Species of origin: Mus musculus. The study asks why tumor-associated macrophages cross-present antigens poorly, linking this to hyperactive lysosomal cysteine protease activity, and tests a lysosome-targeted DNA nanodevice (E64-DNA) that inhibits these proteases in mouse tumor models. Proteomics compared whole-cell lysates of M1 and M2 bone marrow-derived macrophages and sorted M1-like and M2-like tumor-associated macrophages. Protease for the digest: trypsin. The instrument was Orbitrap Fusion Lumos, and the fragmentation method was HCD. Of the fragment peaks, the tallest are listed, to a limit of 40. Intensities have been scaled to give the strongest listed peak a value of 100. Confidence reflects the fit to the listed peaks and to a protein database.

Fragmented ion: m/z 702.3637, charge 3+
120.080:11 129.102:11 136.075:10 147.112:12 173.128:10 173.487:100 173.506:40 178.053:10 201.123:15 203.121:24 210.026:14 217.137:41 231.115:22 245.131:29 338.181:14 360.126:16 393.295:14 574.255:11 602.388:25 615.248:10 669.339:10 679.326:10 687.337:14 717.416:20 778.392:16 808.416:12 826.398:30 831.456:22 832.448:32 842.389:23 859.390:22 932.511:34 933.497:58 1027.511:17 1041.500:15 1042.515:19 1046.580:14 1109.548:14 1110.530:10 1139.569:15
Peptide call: MLVDDIGDVTITN[Deamidated]DGATILK - 95%
Mods: deamidation on N13 | Formula: C90H153N21O34S | Monoisotopic mass: 2104.0610 Da | Cleavages seen: 10 of 19 | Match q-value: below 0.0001 | Protein's organism: Mus musculus | Order taken from the database: M1-L2, V3-D5, G7-D8, V9-T10, G15-L19
Annotation: 933.497 y9, 217.137 a2, 832.448 y8, 245.131 b2, 602.388 y6, 859.390 b8, 717.416 y7, 1041.500 b10-H2O, 687.337 b6, 1046.580 y10, 147.112 y1, 574.255 b5, 129.102 y1-H2O, 669.339 b6-H2O